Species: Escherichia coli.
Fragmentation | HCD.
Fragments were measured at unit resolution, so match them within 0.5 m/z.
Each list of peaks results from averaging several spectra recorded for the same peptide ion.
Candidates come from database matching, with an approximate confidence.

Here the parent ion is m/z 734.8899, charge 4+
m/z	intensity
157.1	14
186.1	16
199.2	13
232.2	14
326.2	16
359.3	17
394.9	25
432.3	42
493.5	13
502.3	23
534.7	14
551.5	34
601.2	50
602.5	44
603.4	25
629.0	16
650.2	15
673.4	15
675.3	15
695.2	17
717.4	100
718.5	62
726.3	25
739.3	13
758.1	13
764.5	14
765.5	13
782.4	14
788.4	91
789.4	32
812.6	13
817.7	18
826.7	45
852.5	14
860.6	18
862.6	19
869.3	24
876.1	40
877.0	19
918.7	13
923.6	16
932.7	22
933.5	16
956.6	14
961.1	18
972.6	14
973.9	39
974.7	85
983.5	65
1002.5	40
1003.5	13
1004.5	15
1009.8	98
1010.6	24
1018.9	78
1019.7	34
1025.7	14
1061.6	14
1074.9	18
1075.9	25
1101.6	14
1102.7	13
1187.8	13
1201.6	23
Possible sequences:
1) WRPQTFADVVGQEHVLTALAN[Deamidated]GLSLGR, probability 0.99
Mods: deamidation on N21 | Chemical formula: C131H206N38O39 | Matched intensity: 49% | Bond coverage: 14 of 26 | From protein: DNA polymerase III subunit tau (dnaX, P06710) | Protein's organism: Escherichia coli | Order not fixed by the main ion series: W1-A7, G11-E13, N21-L23, S24-L25, G26-R27
Fragment ions: 232.2 = y2, 432.3 = y4, 717.4 = y7, 359.3 = y7²⁺, 788.4 = y8, 394.9 = y8²⁺, 972.6 = y10, 869.3 = y17²⁺, 918.7 = y18²⁺, 1025.7 = y20²⁺, 1002.5 = b8, 1101.6 = b9, 601.2 = b10²⁺, 758.1 = b13²⁺, 826.7 = b14²⁺, 876.1 = b15²⁺, 932.7 = b16²⁺, 983.5 = b17²⁺, 1018.9 = b18²⁺, 326.2 = b2-NH3, 817.7 = b14-H2O²⁺, 923.6 = b16-H2O²⁺, 1187.8 = b22-H2O²⁺, 551.5 = b9²⁺ or b14³⁺, 789.4 = y8 isotope, 1003.5 = b8 isotope